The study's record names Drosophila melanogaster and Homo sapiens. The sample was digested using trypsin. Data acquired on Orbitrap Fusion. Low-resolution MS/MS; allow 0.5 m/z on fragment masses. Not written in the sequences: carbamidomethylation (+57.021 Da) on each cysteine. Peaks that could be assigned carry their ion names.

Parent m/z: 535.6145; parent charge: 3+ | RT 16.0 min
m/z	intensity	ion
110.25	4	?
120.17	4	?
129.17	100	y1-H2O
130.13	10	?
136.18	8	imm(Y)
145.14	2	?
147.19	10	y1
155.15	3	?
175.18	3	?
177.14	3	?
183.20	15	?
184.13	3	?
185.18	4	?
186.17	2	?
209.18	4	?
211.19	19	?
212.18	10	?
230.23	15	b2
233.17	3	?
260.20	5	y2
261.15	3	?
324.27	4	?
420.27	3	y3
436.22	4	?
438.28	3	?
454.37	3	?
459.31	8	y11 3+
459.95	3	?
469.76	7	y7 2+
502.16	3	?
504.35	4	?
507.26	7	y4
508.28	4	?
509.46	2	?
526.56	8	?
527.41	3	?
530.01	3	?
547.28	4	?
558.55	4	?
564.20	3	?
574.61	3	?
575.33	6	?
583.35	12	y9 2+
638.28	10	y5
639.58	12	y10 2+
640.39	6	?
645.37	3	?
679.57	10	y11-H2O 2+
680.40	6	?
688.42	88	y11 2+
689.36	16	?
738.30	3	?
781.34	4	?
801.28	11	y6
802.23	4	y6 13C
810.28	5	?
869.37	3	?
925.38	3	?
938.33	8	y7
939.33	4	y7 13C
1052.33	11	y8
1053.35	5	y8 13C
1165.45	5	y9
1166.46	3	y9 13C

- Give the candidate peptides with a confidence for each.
  TKPLINHYMSCLK
Chance of being right: 0.99
Runners-up: none

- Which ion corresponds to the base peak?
  The identity of the m/z 129.17 peak is y1-H2O: the last residue (K), charge 1+ after loss of water.